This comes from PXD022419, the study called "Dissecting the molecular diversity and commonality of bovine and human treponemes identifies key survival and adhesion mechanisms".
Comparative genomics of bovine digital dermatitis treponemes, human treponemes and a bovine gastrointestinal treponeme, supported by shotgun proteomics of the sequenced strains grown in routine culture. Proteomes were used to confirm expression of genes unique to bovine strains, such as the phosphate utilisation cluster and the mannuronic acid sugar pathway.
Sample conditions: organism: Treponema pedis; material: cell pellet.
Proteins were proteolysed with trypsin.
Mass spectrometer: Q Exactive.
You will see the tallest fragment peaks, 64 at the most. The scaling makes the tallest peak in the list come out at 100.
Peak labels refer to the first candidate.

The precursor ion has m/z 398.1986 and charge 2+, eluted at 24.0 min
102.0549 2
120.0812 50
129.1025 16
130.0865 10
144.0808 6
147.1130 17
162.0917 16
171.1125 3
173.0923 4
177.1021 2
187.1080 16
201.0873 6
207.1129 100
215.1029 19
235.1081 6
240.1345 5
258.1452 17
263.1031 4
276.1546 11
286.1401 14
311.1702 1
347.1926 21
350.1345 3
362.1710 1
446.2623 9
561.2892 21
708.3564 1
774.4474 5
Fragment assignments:
a(2): 207.11
imm(F): 120.08
y(3): 347.19
y(5): 561.29
DV internal: 215.10
y(1): 147.11
y(2)-H2O: 258.15
y(1)-H2O: 129.10
DV-CO internal: 187.11
DVA internal: 286.14
y(2): 276.15
y(1)-NH3: 130.09
y(4): 446.26
b(2): 235.11
AE internal: 201.09
FD internal: 263.10
AE-CO internal: 173.09
VA internal: 171.11
b(3): 350.13
imm(E): 102.05
y(6): 708.36
FDV internal: 362.17
Top hit: SFDVAEK
Match confidence: 0.99
Modifications: none
Formula: C35H54N8O13
Intensity explained: 91%
Bonds covered: 6 of 6
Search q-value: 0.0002
From protein: Rhodanese-like protein (TPE_1762, S6A497)
Protein positions: 170-176
Measured neutral mass: 794.383 Da
Order not shown by the fragments: none